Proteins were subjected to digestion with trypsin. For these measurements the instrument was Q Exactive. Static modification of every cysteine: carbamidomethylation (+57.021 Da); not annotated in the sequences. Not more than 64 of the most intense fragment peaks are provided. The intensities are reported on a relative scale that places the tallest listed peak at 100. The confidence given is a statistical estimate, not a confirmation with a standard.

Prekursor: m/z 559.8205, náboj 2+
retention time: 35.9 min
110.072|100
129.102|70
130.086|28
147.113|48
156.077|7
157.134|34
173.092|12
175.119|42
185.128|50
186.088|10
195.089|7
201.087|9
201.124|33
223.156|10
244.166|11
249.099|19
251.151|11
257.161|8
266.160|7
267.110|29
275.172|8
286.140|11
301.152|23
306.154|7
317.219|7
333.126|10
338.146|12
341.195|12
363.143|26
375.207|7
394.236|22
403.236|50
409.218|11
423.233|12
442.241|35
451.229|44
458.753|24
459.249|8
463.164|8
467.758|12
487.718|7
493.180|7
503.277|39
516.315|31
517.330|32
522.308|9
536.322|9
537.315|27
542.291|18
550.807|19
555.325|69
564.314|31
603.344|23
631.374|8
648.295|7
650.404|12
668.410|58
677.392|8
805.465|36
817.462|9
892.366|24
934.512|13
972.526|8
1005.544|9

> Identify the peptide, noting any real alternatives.
IAEHILTGHK
Assignment confidence: very strong, 99%

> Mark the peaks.
* 110.072 = Imm-H
* 129.102 = y1-H2O
* 130.086 = y1-NH3
* 147.113 = y1
* 157.134 = a2
* 173.092 = int AE-CO
* 185.128 = b2
* 195.089 = int GH
* 201.087 = int AE
* 223.156 = int HI-CO
* 249.099 = int EH-H2O
* 251.151 = int HI
* 266.160 = y2-H2O
* 267.110 = int EH
* 338.146 = int AEH
* 341.195 = y3
* 394.236 = y7-H2O^2
* 403.236 = y7^2
* 409.218 = int LTGH
* 423.233 = a4
* 442.241 = y4
* 451.229 = b4
* 458.753 = y8-H2O^2
* 459.249 = y8-NH3^2
* 467.758 = y8^2
* 503.277 = y9^2
* 536.322 = a5
* 537.315 = y5-H2O
* 555.325 = y5
* 564.314 = b5
* 650.404 = y6-H2O
* 668.410 = y6
* 677.392 = b6
* 805.465 = y7
* 817.462 = b8-H2O
* 934.512 = y8
* 972.526 = b9
* 1005.544 = y9